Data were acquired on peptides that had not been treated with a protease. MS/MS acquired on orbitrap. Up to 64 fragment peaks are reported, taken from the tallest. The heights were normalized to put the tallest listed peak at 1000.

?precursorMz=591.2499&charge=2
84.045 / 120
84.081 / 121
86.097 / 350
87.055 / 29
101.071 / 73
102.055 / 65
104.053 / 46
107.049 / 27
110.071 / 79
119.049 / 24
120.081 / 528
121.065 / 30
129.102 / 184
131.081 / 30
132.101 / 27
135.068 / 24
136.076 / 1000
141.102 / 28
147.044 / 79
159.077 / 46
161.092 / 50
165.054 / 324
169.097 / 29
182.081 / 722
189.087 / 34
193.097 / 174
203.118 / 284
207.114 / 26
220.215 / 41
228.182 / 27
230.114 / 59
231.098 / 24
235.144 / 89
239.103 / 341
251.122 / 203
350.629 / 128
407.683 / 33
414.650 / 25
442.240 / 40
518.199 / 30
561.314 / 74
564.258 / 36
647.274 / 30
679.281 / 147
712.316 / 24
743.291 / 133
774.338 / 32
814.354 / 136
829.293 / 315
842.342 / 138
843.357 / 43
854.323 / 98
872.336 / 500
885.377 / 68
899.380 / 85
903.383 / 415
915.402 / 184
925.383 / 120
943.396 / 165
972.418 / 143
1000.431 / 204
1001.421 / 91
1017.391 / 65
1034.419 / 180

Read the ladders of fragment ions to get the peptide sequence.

Precursor (2+) at m/z 591.2499: neutral mass 1180.485 Da.

Series: y; read from: C-terminus; start: water plus a proton (19.018):
y1 182.081: +163.063 = Y
y2 239.103: +57.022 = G
y 774.338: +535.235 = unidentified residues
y 903.383: +129.045 = E
y 1034.419: +131.036 = M
Spacing between the final y ion and MH+: 147.07 = F

b-ion ladder, read starting at the N-terminus, from a single proton (1.007):
b 564.258: +563.251 = unidentified residues
b 679.281: +115.023 = D
b 842.342: +163.061 = Y
b 943.396: +101.054 = T
b 1000.431: +57.035 = G
MH+ - H2O - last b ion: 163.05 = Y

Joining the ladders at b 564.258 and y 774.338: 156.10 = R

The matched sequence, FMERDYTGY, has a theoretical mass of 1180.486 Da.

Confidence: 0.99
Fragment ions:
136.076: immonium Y
182.081: y1
120.081: immonium F
903.383: y7
239.103: y2
1000.431: b8
251.122: a2
915.402: a7
1034.419: y8
943.396: b7
679.281: b5
972.418: a8
842.342: b6
814.354: a6
925.383: b7-H2O
84.045: immonium E-H2O
885.377: y7-H2O
102.055: immonium E
1017.391: y8-NH3
159.077: internal TG
104.053: immonium M
564.258: b4
774.338: y6
131.081: internal TG-CO